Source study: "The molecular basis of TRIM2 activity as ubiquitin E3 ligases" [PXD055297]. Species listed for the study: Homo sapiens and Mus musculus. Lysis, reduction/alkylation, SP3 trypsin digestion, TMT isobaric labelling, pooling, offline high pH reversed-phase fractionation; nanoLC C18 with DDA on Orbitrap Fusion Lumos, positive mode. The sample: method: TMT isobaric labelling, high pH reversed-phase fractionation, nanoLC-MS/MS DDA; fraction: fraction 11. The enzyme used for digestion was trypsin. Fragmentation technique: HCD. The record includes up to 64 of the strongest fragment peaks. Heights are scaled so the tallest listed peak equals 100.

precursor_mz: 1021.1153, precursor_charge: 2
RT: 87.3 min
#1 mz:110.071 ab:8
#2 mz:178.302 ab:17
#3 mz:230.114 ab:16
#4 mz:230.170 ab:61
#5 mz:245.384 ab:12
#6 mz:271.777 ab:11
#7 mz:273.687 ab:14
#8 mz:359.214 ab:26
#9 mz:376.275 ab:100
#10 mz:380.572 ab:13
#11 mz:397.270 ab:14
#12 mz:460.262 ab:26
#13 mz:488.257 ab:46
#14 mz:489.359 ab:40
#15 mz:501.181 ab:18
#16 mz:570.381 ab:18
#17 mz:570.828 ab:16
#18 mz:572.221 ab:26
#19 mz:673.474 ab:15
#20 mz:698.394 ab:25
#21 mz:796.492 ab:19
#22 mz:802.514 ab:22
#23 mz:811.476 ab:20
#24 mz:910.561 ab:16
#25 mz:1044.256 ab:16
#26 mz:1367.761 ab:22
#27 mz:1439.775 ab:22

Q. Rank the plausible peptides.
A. [+229.1629]-EEPILTLVDEAIIK[+229.1629]
Posterior probability: 0.99
Competing matches: none close

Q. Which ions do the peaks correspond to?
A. y1 (376.275); y2 (489.359); y4 (673.474); y5 (802.514); b1 (359.214); b2 (488.257); b4 (698.394); b5 (811.476); b11 (1439.775); a2 (460.262); whole tag (230.170)